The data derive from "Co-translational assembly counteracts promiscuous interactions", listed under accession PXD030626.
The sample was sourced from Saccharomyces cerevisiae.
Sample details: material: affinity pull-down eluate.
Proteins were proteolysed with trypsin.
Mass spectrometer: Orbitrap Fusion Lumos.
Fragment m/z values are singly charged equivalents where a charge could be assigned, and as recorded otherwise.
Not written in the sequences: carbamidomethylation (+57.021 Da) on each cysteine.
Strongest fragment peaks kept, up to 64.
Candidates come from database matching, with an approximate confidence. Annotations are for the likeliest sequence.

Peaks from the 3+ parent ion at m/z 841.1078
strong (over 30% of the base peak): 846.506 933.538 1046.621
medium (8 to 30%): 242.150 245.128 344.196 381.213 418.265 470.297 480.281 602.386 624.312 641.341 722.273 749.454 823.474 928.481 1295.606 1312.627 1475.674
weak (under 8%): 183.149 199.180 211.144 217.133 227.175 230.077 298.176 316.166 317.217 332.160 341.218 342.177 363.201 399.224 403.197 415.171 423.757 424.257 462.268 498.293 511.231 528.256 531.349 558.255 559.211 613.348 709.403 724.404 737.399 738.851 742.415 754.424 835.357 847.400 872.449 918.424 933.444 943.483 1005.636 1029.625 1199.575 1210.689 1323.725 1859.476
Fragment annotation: 317.217 (y3) | 418.265 (y4) | 531.349 (y5) | 602.386 (y6) | 749.454 (y7) | 846.506 (y8) | 423.757 (y8^2) | 933.538 (y9) | 1046.621 (y10) | 1323.725 (y12) | 227.175 (b2) | 341.218 (b3) | 641.341 (b5) | 754.424 (b6) | 1312.627 (b13) | 624.312 (b5-NH3) | 737.399 (b6-NH3) | 1295.606 (b13-NH3) | 199.180 (a2) | 613.348 (a5) | 217.133 (internal-PF-CO) | 230.077 (internal-DN) | 245.128 (internal-PF) | 298.176 (internal-ISP) | 316.166 (internal-PFA) | 332.160 (internal-SPF) | 342.177 (internal-LNN) | 403.197 (internal-SPFA) | 415.171 (internal-NNW) | 528.256 (internal-LNNW) | 424.257 (y8^2 iso1)
ID: ILNNWIGGGSADNYISPFAITGLK
Estimated confidence: secure
PTMs: none; Elemental formula: C116H177N29O34; Precursor error: +0.1 ppm; Matched intensity: 65%; Protein match: 20S-pre-rRNA D-site endonuclease NOB1 (NOB1, Q08444); Precursor neutral mass: 2520.302 Da; Residues whose order the peaks leave open: N4-W5, G7-D12, G22-K24